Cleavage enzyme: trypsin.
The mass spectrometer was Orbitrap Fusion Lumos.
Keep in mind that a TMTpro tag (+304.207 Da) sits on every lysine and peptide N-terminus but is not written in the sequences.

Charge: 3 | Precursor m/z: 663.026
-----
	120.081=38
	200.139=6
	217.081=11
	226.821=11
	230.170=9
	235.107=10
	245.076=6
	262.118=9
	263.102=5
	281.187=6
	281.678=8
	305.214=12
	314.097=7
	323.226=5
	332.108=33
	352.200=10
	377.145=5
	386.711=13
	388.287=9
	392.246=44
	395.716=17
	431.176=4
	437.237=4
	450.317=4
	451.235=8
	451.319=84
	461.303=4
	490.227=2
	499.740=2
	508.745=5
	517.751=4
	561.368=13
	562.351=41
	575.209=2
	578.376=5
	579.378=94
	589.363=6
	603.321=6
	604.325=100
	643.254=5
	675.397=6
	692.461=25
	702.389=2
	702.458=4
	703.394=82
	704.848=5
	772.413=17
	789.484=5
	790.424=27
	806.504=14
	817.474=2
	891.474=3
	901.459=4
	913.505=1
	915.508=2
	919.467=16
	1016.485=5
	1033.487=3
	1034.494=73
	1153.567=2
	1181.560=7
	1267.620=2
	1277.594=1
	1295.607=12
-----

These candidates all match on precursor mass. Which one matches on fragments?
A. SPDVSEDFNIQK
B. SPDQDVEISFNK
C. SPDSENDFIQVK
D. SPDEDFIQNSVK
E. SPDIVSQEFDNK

The answer is A. The number of matched b and y ions is 12 for A, 3 for B, 3 for C, 3 for D and 3 for E.

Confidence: 99%
Explained peaks:
F immonium 120.08
internal-SE 217.08
internal-DF-CO 235.11
internal-ED 245.08
internal-FN 262.12
internal-DF 263.10
y2-NH3^2+ 281.68
tag ion 305.21
internal-SED-H2O 314.10
internal-SED 332.11
internal-DFN 377.15
b1 392.25
internal-DVSE 431.18
y1 451.32
a2 461.30
internal-DFNI 490.23
y2-H2O 561.37
y2-NH3 562.35
y2 579.38
b3 604.33
internal-PDVSED 643.25
a4 675.40
y3 692.46
b4 703.39
b5-H2O 772.41
y4-NH3 789.48
b5 790.42
y4 806.50
a6 891.47
b6-H2O 901.46
b6 919.47
b7-H2O 1016.49
b7 1034.49
a8 1153.57
b8 1181.56
b9-H2O 1277.59
b9 1295.61